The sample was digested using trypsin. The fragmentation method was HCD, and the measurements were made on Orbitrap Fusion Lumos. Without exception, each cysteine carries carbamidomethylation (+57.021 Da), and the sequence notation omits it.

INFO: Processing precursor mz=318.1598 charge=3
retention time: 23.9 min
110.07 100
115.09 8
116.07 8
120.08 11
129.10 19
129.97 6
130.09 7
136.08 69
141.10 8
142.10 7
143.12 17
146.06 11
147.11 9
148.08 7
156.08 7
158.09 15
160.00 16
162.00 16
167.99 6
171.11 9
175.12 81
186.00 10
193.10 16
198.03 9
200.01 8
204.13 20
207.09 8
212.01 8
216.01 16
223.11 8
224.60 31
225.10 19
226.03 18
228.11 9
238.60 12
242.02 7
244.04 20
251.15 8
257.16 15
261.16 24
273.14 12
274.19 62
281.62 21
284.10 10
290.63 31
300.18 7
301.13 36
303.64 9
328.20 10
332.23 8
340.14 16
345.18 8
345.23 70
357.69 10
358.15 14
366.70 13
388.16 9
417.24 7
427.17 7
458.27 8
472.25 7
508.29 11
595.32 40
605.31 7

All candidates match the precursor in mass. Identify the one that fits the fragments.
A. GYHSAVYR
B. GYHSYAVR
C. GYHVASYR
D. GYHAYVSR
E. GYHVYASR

It's B: GYHSYAVR.

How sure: 0.99
Marked peaks:
175.12 → y1
274.19 → y2
345.23 → y3
508.29 → y4
595.32 → y5
366.70 → y6²⁺
358.15 → b3
340.14 → b6²⁺
158.09 → y1-NH3
257.16 → y2-NH3
328.20 → y3-NH3
357.69 → y6-H2O²⁺
427.17 → b4-H2O
193.10 → a2
143.12 → int AV-CO
171.11 → int AV
207.09 → int HS-H2O
225.10 → int HS
273.14 → int YH-CO
301.13 → int YH
388.16 → int YHS
110.07 → immonium H
136.08 → immonium Y